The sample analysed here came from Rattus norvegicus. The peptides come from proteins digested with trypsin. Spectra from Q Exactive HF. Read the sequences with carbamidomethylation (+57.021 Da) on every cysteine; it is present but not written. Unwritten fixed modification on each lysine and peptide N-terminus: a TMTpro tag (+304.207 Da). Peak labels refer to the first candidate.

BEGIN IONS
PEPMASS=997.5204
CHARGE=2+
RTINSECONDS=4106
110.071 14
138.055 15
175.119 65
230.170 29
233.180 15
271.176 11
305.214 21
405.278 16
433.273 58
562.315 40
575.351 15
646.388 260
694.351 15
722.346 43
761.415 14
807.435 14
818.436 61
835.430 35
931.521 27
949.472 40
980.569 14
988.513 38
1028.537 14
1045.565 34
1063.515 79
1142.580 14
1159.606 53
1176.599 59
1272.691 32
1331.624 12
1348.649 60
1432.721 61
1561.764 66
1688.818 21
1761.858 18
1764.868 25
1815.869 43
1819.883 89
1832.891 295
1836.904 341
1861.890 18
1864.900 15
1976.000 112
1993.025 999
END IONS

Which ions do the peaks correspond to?
175.119 y1, 271.176 y2-NH3, 305.214 cleaved tag, 405.278 a1, 433.273 b1, 562.315 b2, 575.351 y5, 646.388 y6, 694.351 a3, 722.346 b3, 761.415 y7, 807.435 a4, 818.436 y8, 835.430 b4, 931.521 y9, 949.472 b5, 988.513 precursor-H2O++, 1028.537 y10-NH3, 1045.565 y10, 1063.515 b6, 1142.580 y11-NH3, 1159.606 y11, 1176.599 b7, 1272.691 y12, 1331.624 b9-NH3, 1348.649 b9, 1432.721 y13, 1561.764 y14, 1688.818 b13-H2O

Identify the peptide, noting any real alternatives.
QECLNNIGDASSLIR (very strong, 99%)